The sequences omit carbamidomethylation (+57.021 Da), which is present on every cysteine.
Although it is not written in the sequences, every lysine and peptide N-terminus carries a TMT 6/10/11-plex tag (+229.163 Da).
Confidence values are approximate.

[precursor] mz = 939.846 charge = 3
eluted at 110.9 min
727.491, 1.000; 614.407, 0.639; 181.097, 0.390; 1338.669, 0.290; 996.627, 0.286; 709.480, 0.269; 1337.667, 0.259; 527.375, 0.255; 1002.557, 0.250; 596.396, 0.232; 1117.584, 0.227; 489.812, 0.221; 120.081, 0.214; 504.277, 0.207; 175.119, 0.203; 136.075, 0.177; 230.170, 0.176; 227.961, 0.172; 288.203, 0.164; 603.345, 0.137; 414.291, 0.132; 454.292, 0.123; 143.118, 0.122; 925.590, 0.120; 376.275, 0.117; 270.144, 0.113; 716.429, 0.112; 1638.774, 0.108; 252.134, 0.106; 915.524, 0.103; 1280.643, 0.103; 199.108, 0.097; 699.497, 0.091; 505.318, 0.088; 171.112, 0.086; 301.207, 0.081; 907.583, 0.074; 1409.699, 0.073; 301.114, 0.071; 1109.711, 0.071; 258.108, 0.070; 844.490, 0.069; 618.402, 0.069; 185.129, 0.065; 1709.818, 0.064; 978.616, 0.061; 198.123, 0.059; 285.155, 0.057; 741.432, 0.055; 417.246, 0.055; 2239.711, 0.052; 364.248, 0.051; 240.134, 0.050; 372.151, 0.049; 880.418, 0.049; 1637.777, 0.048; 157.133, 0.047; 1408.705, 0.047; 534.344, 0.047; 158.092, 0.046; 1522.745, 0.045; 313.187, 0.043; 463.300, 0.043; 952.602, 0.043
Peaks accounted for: y1 = 175.119, y2 = 288.203, y3 = 417.246, y4 = 504.277, y5 = 603.345, y6 = 716.429, y7 = 844.490, y8 = 915.524, y9 = 1002.557, y10 = 1117.584, y11 = 1280.643, y12 = 1337.667, y13 = 1408.705, y14 = 1522.745, y15 = 1637.777, b1 = 301.207, b2 = 414.291, b3 = 527.375, b4 = 614.407, b5 = 727.491, b7 = 925.590, b8 = 996.627, b9 = 1109.711, y1-NH3 = 158.092, b4-H2O = 596.396, b5-H2O = 709.480, b7-H2O = 907.583, b8-H2O = 978.616, a5 = 699.497, int(AI-CO) = 157.133, int(PT-CO) = 171.112, int(PT-H2O) = 181.097, int(AI) = 185.129, int(PT) = 199.108, int(PTA-H2O) = 252.134, int(PTA) = 270.144, int(ADN) = 301.114, int(AQL) = 313.187, int(ADNA) = 372.151, immonium Y = 136.075, tag ion = 230.170, y12 iso1 = 1338.669, y13 iso1 = 1409.699
Likeliest peptide: ALLSLPTAIADNAGYDSAQLVSELR (very high)
Monoisotopic mass: 2816.5123 Da
Matched intensity: 79%
Bonds covered: 23 of 24
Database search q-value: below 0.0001
Protein match: T-complex protein 1 subunit beta (CCT2, Q9W392)
Position in protein: 442-466
Precursor neutral mass: 2816.516 Da
Order not fixed by the main ion series: P6-T7

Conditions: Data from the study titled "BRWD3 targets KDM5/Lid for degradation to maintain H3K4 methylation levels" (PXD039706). The biological source of the sample is Drosophila melanogaster. Experimental condition: material: embryos; time: 18-24 h after egg laying; extract: anti-HA immunoprecipitation; mixed conditions: BRWD3-HA IP and Oregon-R control IP, 3 replicates each. The digesting enzyme was trypsin. Instrument used: Orbitrap Fusion. Fragmentation used: HCD.